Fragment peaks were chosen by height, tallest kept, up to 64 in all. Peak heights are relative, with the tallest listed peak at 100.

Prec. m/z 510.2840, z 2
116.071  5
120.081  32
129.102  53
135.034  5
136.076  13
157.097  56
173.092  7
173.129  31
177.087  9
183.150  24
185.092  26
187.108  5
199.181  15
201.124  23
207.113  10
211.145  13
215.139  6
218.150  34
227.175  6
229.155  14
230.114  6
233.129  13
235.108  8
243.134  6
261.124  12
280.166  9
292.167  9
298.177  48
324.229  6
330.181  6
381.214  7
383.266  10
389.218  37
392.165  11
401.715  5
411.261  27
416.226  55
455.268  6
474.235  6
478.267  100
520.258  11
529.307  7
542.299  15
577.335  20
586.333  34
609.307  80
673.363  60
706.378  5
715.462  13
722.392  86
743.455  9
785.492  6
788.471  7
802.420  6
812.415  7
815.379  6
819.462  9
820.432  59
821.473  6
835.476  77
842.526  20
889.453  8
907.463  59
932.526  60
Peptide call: SPIIMPYKA
Chance of being right: 0.99
Chemical formula: C48H78N10O12S | Explained intensity: 58% | Backbone bonds with an ion: 7 of 8 | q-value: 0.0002 | Species: Homo sapiens | Measured neutral mass: 1018.553 Da | Residues the ladder does not order: K8-A9
Marked peaks:
* 136.076 = Imm-Y
* 157.097 = a2
* 183.150 = PI-28 internal
* 185.092 = b2
* 199.181 = II-28 internal
* 201.124 = y2-17
* 211.145 = PI internal
* 218.150 = y2
* 227.175 = II internal
* 233.129 = PY-28 internal
* 261.124 = PY internal
* 280.166 = b3-18
* 292.167 = YK internal
* 298.177 = b3
* 324.229 = PII internal
* 381.214 = y3
* 383.266 = a4
* 389.218 = PYK internal
* 392.165 = MPY internal
* 411.261 = b4
* 455.268 = PIIM internal
* 478.267 = y4
* 520.258 = MPYK internal
* 542.299 = b5
* 609.307 = y5
* 722.392 = y6
* 802.420 = b7
* 835.476 = y7
* 932.526 = y8

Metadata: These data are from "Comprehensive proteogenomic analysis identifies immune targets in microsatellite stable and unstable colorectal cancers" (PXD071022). The sample was taken from Homo sapiens. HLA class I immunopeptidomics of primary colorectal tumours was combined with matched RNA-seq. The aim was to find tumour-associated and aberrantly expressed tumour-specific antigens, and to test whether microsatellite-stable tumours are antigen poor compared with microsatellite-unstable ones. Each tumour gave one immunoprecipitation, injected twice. Which protease was used? None; the peptides were measured undigested. Measured on Orbitrap Ascend.